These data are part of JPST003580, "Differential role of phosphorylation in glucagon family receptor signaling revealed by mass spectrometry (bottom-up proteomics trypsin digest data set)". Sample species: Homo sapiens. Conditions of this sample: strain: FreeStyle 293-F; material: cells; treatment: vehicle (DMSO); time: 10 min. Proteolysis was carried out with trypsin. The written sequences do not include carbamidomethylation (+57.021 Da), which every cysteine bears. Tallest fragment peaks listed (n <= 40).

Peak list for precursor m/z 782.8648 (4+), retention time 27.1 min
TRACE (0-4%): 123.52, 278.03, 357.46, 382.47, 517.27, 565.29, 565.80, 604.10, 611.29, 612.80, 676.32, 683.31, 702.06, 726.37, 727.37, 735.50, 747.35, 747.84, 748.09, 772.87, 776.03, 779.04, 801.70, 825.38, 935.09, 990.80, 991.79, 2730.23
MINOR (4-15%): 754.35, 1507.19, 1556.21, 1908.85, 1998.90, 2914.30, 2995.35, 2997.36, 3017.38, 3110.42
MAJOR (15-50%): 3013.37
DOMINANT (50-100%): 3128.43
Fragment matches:
y11^2: 565.29
y11^2+i: 565.80
b10^2: 611.29
y8: 727.37
b28^2: 1507.19
y27: 2914.30
b28-H2O: 2995.35
y28-H2O: 2997.36
b28: 3013.37
precursor: 3128.43
Rank 1: LTWASHEKMHEGDEGPGHHHKPGLGEGTP
Chance of being right: 60%
Measured neutral mass: 3127.430 Da